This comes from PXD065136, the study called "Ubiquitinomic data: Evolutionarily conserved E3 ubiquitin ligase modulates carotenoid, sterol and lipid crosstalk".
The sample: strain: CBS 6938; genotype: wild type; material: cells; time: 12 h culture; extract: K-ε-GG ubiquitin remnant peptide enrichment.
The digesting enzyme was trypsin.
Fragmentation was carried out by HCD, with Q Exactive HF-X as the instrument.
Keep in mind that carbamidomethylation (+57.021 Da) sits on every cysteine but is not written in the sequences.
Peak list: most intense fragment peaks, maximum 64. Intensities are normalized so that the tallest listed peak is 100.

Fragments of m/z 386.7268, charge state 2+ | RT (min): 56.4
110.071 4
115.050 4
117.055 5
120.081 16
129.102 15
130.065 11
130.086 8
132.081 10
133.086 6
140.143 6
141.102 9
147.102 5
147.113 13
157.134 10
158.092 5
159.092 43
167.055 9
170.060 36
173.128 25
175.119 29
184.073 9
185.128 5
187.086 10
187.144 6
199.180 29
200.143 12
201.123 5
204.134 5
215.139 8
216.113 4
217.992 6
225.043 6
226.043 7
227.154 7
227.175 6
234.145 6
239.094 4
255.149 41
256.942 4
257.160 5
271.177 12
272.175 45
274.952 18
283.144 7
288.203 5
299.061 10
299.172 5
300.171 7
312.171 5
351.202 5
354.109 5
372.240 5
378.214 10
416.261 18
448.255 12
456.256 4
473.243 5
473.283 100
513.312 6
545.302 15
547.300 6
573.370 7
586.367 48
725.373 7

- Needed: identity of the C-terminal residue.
  R, arginine.

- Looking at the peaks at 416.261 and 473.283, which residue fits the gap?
  Gap 57.022: glycine (G), residue mass 57.021.

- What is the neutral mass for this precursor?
  Computed: 771.439 Da. Method: (m/z − 1.00728) × 2.

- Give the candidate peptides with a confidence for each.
  WLGGAIR
P(correct): 99%

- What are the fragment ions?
  175.119 → y1
288.203 → y2
416.261 → y4
473.283 → y5
586.367 → y6
300.171 → b2
158.092 → y1-17
271.177 → y2-17
456.256 → y5-17
272.175 → a2
378.214 → precursor-17^2+
299.172 → LGGA internal
159.092 → immonium W

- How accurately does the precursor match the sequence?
  Since the calculated m/z is 386.7269, the error works out to -0.1 ppm.